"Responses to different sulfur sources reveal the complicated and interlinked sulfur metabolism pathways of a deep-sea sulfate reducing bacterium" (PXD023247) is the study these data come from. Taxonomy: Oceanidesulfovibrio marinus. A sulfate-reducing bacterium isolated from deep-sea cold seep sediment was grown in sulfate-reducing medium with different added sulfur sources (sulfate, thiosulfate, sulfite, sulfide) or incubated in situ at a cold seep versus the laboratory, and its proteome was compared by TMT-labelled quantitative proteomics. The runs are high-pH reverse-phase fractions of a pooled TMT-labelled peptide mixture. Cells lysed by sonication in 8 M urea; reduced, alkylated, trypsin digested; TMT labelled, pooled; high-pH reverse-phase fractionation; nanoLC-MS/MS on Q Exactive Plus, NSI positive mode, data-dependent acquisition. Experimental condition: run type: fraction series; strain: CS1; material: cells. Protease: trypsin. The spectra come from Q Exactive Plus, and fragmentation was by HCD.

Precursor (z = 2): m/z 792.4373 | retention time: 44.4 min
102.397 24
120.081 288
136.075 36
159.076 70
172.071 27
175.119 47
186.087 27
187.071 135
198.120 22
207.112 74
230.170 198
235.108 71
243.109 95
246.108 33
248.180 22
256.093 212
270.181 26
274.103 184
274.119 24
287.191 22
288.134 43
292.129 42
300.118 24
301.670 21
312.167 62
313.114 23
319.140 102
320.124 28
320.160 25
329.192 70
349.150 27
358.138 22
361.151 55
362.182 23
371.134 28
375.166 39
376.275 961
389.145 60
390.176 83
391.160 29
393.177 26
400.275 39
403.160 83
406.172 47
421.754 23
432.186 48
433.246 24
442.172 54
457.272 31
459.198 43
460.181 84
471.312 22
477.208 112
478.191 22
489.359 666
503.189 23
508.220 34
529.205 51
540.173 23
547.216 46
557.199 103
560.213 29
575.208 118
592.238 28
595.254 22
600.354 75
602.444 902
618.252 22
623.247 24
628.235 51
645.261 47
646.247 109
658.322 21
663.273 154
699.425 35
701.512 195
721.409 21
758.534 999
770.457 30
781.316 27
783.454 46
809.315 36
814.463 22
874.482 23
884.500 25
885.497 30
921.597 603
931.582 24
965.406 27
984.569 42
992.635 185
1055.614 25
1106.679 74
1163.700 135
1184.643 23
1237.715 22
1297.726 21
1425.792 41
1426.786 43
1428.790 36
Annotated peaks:
758.534 → y5
376.275 → y1
602.444 → y3
489.359 → y2
921.597 → y6
120.081 → immonium F
256.093 → b3-H2O
230.170 → whole tag
701.512 → y4
992.635 → y7
274.103 → b3
663.273 → b7
1163.700 → y9
187.071 → b2
575.208 → b6-NH3
646.247 → b7-NH3
319.140 → internal FGN
243.109 → internal GNA
460.181 → b5-H2O
403.160 → b4-H2O
390.176 → internal FGNA
207.112 → internal SF-CO
1106.679 → y8
235.108 → internal SF
159.076 → a2
406.172 → internal SFGN
645.261 → b7-H2O
292.129 → internal SFG
809.315 → b8-NH3
136.075 → immonium Y
246.108 → a3
592.238 → b6
172.071 → internal GN
349.150 → internal NAY
186.087 → internal NA
965.406 → b10-NH3
270.181 → internal GVL
320.160 → internal YGV
274.119 → internal SFG-H2O
433.246 → internal YGVL
478.191 → b5
Best match: DASFGNAYGVLIK(+229.16) (99%)
Mods: a TMT 6/10/11-plex tag on K13 | Molecular formula: C70[13C]4H115N16[15N]O21 | Theoretical neutral mass: 1582.8558 Da | Precursor error: +2.7 ppm | Explained intensity: 77% | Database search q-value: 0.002 | Precursor neutral mass: 1582.860 Da | Residues whose order the peaks leave open: D1-A2